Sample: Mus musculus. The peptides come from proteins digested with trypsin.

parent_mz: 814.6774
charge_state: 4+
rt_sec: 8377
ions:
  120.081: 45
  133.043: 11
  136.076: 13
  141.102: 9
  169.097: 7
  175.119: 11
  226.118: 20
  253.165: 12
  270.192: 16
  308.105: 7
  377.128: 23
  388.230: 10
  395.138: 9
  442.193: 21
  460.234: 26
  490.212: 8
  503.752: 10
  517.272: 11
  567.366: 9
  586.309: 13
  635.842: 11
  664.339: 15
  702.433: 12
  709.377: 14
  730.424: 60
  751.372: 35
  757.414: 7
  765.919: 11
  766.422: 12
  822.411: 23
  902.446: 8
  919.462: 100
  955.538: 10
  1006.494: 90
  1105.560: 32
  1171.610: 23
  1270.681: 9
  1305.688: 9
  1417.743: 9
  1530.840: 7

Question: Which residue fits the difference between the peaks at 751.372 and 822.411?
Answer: Observed 71.039, residue mass 71.037, matched to alanine (A).

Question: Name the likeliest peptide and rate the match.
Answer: {"LRPLSYPQTDVFLIC[Carbamidomethyl]FSLVSPASFENVR": 0.99}

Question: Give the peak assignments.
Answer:
- imm(F), 120.081
- imm(C(cam)), 133.043
- imm(Y), 136.076
- internal PA-CO, 141.102
- internal PA, 169.097
- y1, 175.119
- internal PQ, 226.118
- b2-NH3, 253.165
- b2, 270.192
- internal C[Carbamidomethyl]F, 308.105
- internal C[Carbamidomethyl]FS-H2O, 377.128
- y3, 388.230
- internal C[Carbamidomethyl]FS, 395.138
- internal PQTD, 442.193
- y8^2, 460.234
- y9^2, 503.752
- y4, 517.272
- b5, 567.366
- b10^2, 586.309
- b11^2, 635.842
- y5, 664.339
- a6, 702.433
- b12^2, 709.377
- b6, 730.424
- y6, 751.372
- b13^2, 765.919
- b13^2 M+1, 766.422
- y7, 822.411
- y8, 919.462
- b8, 955.538
- y9, 1006.494
- y10, 1105.560
- b10, 1171.610
- b11, 1270.681
- y12, 1305.688
- b12, 1417.743
- b13, 1530.840

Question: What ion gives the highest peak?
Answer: The peak at m/z 919.462 is assigned to y8, which represents the last 8 residues (PASFENVR), charge 1+.